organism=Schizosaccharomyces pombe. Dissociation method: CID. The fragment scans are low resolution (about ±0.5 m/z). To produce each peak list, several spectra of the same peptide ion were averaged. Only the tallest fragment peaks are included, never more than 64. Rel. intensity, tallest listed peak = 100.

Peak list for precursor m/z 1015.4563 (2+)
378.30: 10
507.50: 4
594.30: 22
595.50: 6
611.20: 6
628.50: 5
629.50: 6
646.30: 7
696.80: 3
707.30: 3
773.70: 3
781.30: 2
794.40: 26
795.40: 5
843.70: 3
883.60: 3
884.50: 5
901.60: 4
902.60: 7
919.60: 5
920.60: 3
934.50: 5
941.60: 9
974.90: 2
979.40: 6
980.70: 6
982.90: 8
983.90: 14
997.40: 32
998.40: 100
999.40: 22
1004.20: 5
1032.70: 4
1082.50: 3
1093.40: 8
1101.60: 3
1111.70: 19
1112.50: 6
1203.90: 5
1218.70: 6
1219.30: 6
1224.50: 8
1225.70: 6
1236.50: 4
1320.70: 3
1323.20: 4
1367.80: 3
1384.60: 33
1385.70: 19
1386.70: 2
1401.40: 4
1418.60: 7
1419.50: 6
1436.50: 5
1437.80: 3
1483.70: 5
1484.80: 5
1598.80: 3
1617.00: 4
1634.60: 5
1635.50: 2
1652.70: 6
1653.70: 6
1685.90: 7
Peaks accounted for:
378.30,y4
594.30,y6
707.30,y7
794.40,y8
941.60,y9
998.40,y10
1111.70,y11
1224.50,y12
1384.60,y13
1483.70,y14
1598.80,y15
1685.90,y16
646.30,b6
919.60,b8
1236.50,b11
1436.50,b13
1652.70,b15
1093.40,y11-H2O
1418.60,b13-H2O
1634.60,b15-H2O
795.40,y8 isotope
920.60,b8 isotope
999.40,y10 isotope
1112.50,y11 isotope
1225.70,y12 isotope
1385.70,y13 isotope
1484.80,y14 isotope
1635.50,b15-H2O isotope
1653.70,b15 isotope
Ranked matches:
- TNESDVC(+57.02)LLGM(+15.99)SISESSGK (prob. 0.99)
Calculated monoisotopic mass: 2028.8980 Da; Intensity explained: 66%; Backbone bonds with an ion: 12 of 18; Protein match: Intermembrane lipid transfer protein vps1302 (vps1302, O42926); Protein's organism: Schizosaccharomyces pombe